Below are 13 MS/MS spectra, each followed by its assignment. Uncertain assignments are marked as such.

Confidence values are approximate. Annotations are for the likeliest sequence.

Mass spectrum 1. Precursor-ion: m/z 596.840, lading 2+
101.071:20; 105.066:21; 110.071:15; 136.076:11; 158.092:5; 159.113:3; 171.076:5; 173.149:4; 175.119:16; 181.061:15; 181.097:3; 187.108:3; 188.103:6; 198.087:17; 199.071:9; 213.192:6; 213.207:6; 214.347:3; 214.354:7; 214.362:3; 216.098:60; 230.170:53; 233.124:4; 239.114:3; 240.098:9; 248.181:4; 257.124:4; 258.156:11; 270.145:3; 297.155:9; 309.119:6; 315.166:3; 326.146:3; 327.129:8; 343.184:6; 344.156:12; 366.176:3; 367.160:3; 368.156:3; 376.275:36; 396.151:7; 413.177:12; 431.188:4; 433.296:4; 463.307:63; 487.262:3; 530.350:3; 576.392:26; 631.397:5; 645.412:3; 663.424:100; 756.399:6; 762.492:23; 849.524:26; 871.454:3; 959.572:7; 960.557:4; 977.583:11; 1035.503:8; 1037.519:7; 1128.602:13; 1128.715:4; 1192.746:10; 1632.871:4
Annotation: 376.275 y1 +K(tmt); 463.307 y2 +S; 576.392 y3 +L; 663.424 y4 +S; 762.492 y5 +V; 849.524 y6 +S; 977.583 y7 +Q; 216.098 b2 +SQ; 344.156 b3 +Q; 431.188 b4 +S; 645.412 y4-H2O; 959.572 y7-H2O; 960.557 y7-NH3; 198.087 b2-H2O; 199.071 b2-NH3; 326.146 b3-H2O; 327.129 b3-NH3; 413.177 b4-H2O; 188.103 a2; 159.113 SV-CO internal; 187.108 SV internal; 257.124 QQ internal; 297.155 QSV-H2O internal; 315.166 QSV internal; 101.071 imm. Q; 230.170 tag ion
Possible identities: {"SQQSVSLSK(tmt)": "very strong"}
PTMs: a TMT 6/10/11-plex tag on K9
Intensity explained: 68%

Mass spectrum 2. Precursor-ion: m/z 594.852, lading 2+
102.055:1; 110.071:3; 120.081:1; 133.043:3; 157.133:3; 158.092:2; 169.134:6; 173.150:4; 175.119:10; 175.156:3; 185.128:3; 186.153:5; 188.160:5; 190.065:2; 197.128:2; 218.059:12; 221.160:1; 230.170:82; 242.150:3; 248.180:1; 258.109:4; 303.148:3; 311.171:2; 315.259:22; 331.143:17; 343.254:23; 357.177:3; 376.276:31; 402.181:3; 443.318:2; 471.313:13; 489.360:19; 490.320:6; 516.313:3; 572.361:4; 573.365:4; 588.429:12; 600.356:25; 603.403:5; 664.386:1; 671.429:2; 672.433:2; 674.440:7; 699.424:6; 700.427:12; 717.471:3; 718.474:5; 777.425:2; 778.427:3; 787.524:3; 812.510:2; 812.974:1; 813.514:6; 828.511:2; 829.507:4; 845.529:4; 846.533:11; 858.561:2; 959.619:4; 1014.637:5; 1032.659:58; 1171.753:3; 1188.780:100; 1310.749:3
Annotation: 376.276 y1 +K(tmt); 490.320 y2 +N; 603.403 y3 +L; 674.440 y4 +A; 787.524 y5 +L; 858.561 y6 +A; 218.059 b2 +C(cam)G; 331.143 b3 +L; 402.181 b4 +A; 133.043 a1; 190.065 a2; 303.148 a3; 230.170 tag ion
Possible identities: {"C(cam)GLALALNK(tmt)": "very strong"}
PTMs: carbamidomethylation on C1 and a TMT 6/10/11-plex tag on K9
Intensity explained: 29%

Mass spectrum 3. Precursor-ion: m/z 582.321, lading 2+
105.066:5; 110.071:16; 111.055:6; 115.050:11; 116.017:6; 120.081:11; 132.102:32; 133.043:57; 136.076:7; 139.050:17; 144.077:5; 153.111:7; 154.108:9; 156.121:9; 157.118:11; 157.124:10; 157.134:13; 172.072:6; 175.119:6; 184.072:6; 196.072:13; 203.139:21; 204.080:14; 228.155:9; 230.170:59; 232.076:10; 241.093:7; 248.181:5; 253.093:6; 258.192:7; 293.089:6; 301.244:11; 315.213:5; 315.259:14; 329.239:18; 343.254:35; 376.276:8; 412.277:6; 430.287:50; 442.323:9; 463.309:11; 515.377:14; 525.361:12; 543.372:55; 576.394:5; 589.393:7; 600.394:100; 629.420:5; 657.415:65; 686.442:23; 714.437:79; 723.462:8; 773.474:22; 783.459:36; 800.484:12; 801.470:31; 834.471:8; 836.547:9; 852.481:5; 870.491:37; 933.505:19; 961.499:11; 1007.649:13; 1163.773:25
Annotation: 132.102 y1 +I; 203.139 y2 +A; 343.254 b1 +(tmt)-I; 430.287 b2 +S; 543.372 b3 +I; 600.394 b4 +G; 657.415 b5 +G; 714.437 b6 +G; 801.470 b7 +S; 961.499 b8 +C(cam); 412.277 b2-H2O; 525.361 b3-H2O; 783.459 b7-H2O; 315.259 a1; 515.377 a3; 629.420 a5; 686.442 a6; 773.474 a7; 933.505 a8; 115.050 GG internal; 172.072 GGG internal; 204.080 C(cam)A-CO internal; 232.076 C(cam)A internal; 133.043 imm. C(cam); 230.170 tag ion
Possible identities: {"(tmt)-ISIGGGSC(cam)AI": "very strong"}
PTMs: a TMT 6/10/11-plex tag on the N-terminus and carbamidomethylation on C8
Intensity explained: 67%

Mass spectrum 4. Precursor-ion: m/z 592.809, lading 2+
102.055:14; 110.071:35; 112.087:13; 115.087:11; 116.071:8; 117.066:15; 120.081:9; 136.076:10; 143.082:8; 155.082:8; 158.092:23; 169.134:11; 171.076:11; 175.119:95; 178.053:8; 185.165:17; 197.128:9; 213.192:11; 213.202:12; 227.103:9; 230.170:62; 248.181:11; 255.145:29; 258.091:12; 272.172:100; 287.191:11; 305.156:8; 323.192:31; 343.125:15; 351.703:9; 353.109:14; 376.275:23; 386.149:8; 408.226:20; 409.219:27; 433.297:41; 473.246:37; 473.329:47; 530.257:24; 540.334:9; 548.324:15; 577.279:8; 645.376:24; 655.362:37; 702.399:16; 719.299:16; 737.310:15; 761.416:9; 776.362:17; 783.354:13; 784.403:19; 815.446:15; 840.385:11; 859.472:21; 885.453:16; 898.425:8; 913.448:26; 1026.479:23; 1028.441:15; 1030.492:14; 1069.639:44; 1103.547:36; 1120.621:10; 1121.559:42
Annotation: 175.119 y1 +R; 272.172 y2 +P; 530.257 y4 +Q(deam)E; 898.425 y8; 287.191 b1 +(tmt)-G; 540.334 b4 +PGV; 655.362 b5 +D; 784.403 b6 +Q(deam); 913.448 b7 +E; 158.092 y1-NH3; 255.145 y2-NH3; 885.453 a7; 102.055 imm. E; 112.087 imm. R-NH3; 230.170 tag ion
Possible identities: {"(tmt)-GPGVDQ(deam)EPR": "very strong"}
PTMs: a TMT 6/10/11-plex tag on the N-terminus and deamidation on Q6
Intensity explained: 36%

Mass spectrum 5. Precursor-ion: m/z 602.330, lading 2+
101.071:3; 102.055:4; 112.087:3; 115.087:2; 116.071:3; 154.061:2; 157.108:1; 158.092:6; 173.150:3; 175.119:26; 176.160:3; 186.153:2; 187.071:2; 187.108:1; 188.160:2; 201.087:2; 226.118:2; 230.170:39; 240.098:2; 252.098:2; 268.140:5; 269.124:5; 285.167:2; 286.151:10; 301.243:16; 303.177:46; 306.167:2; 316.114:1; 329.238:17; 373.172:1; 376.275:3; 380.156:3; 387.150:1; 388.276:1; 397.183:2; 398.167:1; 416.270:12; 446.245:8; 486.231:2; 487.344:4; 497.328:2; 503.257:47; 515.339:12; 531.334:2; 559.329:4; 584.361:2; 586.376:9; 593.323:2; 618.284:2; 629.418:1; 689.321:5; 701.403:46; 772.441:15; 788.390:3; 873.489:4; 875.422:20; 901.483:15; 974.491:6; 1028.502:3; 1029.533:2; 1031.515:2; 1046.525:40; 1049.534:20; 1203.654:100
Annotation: 175.119 y1 +R; 303.177 y2 +Q; 503.257 y4 +AE; 618.284 y5 +D; 689.321 y6 +A; 788.390 y7 +V; 875.422 y8 +S; 329.238 b1 +(tmt)-V; 416.270 b2 +S; 515.339 b3 +V; 586.376 b4 +A; 701.403 b5 +D; 772.441 b6 +A; 901.483 b7 +E; 1029.533 b8 +Q; 157.108 y1-H2O; 158.092 y1-NH3; 285.167 y2-H2O; 286.151 y2-NH3; 486.231 y4-NH3; 497.328 b3-H2O; 301.243 a1; 388.276 a2; 487.344 a3; 873.489 a7; 593.323 prec-H2O++; 1203.654 prec; 187.071 AD internal; 187.108 SV internal; 201.087 AE internal; 316.114 DAE internal; 373.172 SVAD internal; 387.150 ADAE internal; 101.071 imm. Q; 102.055 imm. E; 112.087 imm. R-NH3; 230.170 tag ion
Possible identities: {"(tmt)-VSVADAEQR": "very strong"}
PTMs: a TMT 6/10/11-plex tag on the N-terminus
Intensity explained: 79%

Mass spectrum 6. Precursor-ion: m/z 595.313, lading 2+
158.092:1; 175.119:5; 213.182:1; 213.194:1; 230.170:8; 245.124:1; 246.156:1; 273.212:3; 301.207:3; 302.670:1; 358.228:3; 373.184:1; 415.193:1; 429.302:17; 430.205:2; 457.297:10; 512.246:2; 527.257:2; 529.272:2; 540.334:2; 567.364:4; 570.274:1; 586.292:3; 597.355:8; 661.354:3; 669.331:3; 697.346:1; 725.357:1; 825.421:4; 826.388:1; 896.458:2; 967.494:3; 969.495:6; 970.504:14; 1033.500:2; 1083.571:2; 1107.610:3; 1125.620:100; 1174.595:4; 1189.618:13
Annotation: 175.119 y1 +R; 529.272 y5; 586.292 y6 +G; 301.207 b1 +(tmt)-A; 358.228 b2 +G; 457.297 b3 +V; 661.354 b5 +M(ox)G; 158.092 y1-NH3; 245.124 y2-NH3; 415.193 y4-NH3; 512.246 y5-NH3; 669.331 y7-CH4SO; 825.421 y9-CH4SO; 540.334 b4-CH4SO; 597.355 b5-CH4SO; 273.212 a1; 429.302 a3; 1189.618 prec; 230.170 tag ion
Possible identities: {"(tmt)-AGVM(ox)GPP(ox)GSR": "moderate"}

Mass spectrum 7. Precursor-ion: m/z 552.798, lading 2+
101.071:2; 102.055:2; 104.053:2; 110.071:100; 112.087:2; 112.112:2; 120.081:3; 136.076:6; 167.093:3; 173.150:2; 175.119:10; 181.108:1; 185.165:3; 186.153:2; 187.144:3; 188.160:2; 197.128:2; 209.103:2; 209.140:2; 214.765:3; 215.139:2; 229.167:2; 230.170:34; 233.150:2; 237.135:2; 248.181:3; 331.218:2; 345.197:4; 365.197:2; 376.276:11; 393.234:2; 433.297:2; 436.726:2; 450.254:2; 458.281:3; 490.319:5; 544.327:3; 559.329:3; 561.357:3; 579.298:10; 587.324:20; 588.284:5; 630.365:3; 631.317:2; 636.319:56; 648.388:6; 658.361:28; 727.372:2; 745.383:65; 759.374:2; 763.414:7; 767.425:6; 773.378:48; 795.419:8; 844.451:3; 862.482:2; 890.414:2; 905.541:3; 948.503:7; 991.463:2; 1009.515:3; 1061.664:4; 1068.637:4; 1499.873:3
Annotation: 175.119 y1 +R; 745.383 y7; 458.281 b2 +(tmt)-EV; 587.324 b3 +E; 658.361 b4 +A; 727.372 y7-H2O; 331.218 a1; 559.329 a3; 630.365 a4; 102.055 imm. E; 112.087 imm. R-NH3; 230.170 tag ion
Possible identities: {"(tmt)-EVEAAEAR selected as M+1": "strong"}
PTMs: a TMT 6/10/11-plex tag on the N-terminus
Intensity explained: 32%

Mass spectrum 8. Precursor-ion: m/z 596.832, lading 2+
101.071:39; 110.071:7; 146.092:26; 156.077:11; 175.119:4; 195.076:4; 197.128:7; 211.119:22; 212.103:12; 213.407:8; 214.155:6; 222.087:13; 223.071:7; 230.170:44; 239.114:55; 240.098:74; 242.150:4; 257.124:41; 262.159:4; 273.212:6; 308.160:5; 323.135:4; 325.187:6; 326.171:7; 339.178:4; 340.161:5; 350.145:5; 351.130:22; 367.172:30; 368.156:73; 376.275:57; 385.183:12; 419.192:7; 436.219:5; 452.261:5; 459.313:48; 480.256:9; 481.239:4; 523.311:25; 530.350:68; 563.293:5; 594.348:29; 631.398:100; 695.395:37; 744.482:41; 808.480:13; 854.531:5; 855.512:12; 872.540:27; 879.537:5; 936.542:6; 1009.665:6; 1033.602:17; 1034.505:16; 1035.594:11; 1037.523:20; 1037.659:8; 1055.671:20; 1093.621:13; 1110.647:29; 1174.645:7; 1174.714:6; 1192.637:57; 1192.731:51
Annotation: 376.275 y1 +K(tmt); 523.311 y2 +M(ox); 594.348 y3 +A; 695.395 y4 +T; 808.480 y5 +L; 936.542 y6 +Q; 257.124 b2 +QQ; 385.183 b3 +Q; 459.313 y2-CH4SO; 530.350 y3-CH4SO; 631.398 y4-CH4SO; 744.482 y5-CH4SO; 872.540 y6-CH4SO; 239.114 b2-H2O; 240.098 b2-NH3; 367.172 b3-H2O; 368.156 b3-NH3; 480.256 b4-H2O; 481.239 b4-NH3; 101.071 a1; 230.170 tag ion
Possible identities: {"QQQLTAM(ox)K(tmt)": "very strong"}
PTMs: oxidation on M7 and a TMT 6/10/11-plex tag on K8
Intensity explained: 62%

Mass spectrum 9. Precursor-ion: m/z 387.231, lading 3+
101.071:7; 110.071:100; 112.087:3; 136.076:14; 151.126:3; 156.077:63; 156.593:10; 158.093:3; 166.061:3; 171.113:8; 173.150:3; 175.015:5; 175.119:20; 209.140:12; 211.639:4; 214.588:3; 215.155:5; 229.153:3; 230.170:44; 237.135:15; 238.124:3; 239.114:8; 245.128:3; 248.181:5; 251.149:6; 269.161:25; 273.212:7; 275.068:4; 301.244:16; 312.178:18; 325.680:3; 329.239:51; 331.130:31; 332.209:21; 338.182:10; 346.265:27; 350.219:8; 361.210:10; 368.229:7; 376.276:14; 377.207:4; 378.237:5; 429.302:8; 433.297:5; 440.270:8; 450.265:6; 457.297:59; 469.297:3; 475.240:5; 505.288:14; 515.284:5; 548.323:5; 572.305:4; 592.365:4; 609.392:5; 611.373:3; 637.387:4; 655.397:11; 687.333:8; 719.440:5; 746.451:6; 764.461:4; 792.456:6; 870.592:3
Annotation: 156.077 y1 +H; 269.161 y2 +I; 368.229 y3 +V; 505.288 y4 +H; 329.239 b1 +(tmt)-V; 457.297 b2 +Q; 655.397 b4 +PT; 792.456 b5 +H; 251.149 y2-H2O; 350.219 y3-H2O; 440.270 b2-NH3; 637.387 b4-H2O; 301.244 a1; 429.302 a2; 764.461 a5; 209.140 HV-CO internal; 237.135 HV internal; 239.114 TH internal; 338.182 THV internal; 548.323 PTHVI internal; 101.071 imm. Q; 110.071 imm. H; 230.170 tag ion
Possible identities: {"(tmt)-VQPTHVIH": "very strong"}
PTMs: a TMT 6/10/11-plex tag on the N-terminus
Intensity explained: 62%

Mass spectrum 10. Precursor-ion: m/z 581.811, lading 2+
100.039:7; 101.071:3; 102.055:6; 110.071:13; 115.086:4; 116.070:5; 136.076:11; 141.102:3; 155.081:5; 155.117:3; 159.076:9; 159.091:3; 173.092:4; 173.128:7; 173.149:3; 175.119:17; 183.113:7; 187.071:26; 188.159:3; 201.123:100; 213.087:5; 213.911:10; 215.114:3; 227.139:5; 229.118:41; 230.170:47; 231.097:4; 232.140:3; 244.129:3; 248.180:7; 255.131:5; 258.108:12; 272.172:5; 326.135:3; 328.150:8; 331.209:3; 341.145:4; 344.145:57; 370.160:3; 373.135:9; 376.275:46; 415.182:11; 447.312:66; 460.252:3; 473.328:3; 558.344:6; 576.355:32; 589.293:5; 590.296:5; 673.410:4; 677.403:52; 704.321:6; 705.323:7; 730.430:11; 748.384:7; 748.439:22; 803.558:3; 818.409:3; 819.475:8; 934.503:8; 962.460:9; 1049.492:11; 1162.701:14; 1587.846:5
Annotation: 376.275 y1 +K(tmt); 447.312 y2 +A; 576.355 y3 +E; 677.403 y4 +T; 748.439 y5 +A; 819.475 y6 +A; 934.503 y7 +D; 229.118 b2 +DI; 344.145 b3 +D; 415.182 b4 +A; 558.344 y3-H2O; 730.430 y5-H2O; 326.135 b3-H2O; 201.123 a2; 155.081 AT-H2O internal; 159.076 DA-CO internal; 173.092 AT internal; 187.071 DA internal; 213.087 TE-H2O internal; 231.097 TE internal; 244.129 AAT internal; 258.108 DAA internal; 102.055 imm. E; 230.170 tag ion
Possible identities: {"DIDAATEAK(tmt)": "very strong"}
PTMs: a TMT 6/10/11-plex tag on K9
Intensity explained: 71%

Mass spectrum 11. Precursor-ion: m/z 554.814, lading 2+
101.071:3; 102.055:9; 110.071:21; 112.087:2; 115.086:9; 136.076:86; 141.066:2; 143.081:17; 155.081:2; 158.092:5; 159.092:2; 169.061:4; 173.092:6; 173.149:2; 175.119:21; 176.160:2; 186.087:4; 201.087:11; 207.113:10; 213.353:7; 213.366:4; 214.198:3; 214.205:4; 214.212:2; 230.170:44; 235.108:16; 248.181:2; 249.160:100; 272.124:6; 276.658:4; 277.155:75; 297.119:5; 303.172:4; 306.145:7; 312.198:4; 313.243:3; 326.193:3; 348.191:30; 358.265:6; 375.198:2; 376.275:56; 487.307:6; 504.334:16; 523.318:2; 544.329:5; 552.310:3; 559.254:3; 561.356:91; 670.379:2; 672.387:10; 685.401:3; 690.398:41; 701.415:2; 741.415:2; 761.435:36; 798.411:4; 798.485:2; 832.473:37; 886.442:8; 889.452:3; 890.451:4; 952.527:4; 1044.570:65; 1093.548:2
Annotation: 376.275 y1 +K(tmt); 504.334 y2 +Q; 561.356 y3 +G; 690.398 y4 +E; 761.435 y5 +A; 832.473 y6 +A; 277.155 b2 +LY; 348.191 b3 +A; 358.265 y1-H2O; 487.307 y2-NH3; 544.329 y3-NH3; 672.387 y4-H2O; 249.160 a2; 115.086 AA-CO internal; 143.081 AA internal; 158.092 GQ-CO internal; 173.092 AE-CO internal; 186.087 GQ internal; 201.087 AE internal; 207.113 YA-CO internal; 235.108 YA internal; 272.124 AAE internal; 306.145 YAA internal; 101.071 imm. Q; 102.055 imm. E; 136.076 imm. Y; 230.170 tag ion
Possible identities: {"LYAAEGQK(tmt)": "very strong"}
PTMs: a TMT 6/10/11-plex tag on K8
Intensity explained: 78%

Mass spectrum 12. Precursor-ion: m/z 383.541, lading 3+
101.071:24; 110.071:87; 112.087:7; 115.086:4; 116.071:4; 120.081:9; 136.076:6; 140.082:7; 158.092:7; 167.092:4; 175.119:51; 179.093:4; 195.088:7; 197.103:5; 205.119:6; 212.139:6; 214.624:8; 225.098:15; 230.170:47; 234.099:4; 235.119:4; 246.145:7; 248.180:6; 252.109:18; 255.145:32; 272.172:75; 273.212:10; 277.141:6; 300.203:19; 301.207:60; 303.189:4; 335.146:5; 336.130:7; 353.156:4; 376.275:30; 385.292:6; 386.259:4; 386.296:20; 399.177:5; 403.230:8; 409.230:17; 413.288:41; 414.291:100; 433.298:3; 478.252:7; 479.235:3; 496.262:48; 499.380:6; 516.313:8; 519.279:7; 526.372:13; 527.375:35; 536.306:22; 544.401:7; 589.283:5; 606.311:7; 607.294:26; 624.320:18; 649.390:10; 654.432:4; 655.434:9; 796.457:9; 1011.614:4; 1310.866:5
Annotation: 376.275 y1 +K(tmt); 536.306 y2 +C(cam); 649.390 y3 +I; 796.457 y4 +F; 353.156 b4; 519.279 y2-NH3; 335.146 b4-H2O; 110.071 imm. H; 120.081 imm. F; 230.170 tag ion
Possible identities: {"TGGHFIC(cam)K(tmt)": "moderate"}

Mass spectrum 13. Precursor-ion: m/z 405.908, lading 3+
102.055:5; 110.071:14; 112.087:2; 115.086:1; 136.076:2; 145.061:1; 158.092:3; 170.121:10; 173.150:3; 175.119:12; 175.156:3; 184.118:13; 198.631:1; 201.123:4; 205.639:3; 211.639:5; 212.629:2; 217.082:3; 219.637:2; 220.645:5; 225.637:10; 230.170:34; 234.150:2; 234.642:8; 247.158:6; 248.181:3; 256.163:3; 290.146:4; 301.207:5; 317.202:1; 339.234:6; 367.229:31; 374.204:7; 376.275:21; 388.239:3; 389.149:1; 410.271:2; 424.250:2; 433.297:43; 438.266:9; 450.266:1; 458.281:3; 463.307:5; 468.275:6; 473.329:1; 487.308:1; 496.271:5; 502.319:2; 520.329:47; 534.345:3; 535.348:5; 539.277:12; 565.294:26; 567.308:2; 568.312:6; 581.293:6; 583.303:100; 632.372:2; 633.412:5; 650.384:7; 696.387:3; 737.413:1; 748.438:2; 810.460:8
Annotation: 376.275 y1 +K(tmt); 463.307 y2 +S; 534.345 y3 +A; 367.229 b1 +(tmt)-H; 184.118 b1++; 496.271 b2 +E; 583.303 b3 +S; 565.294 b3-H2O; 339.234 a1; 468.275 a2; 217.082 ES internal; 102.055 imm. E; 110.071 imm. H; 230.170 tag ion; 535.348 y3 iso1
Possible identities: {"(tmt)-HESPASK(tmt) selected as M+2": "strong"}
PTMs: a TMT 6/10/11-plex tag on the N-terminus and a TMT 6/10/11-plex tag on K7
Intensity explained: 50%

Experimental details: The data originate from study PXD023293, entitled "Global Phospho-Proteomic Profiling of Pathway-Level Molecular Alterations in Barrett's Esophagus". The biological source of the sample is Homo sapiens. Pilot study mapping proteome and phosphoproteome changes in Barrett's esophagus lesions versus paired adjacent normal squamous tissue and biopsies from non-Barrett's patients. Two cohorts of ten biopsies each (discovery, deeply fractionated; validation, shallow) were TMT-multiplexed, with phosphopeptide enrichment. The digestion used trypsin. Acquisition was done on Q Exactive HF-X. The software merged each recognised isotope cluster into one peak at charge 1.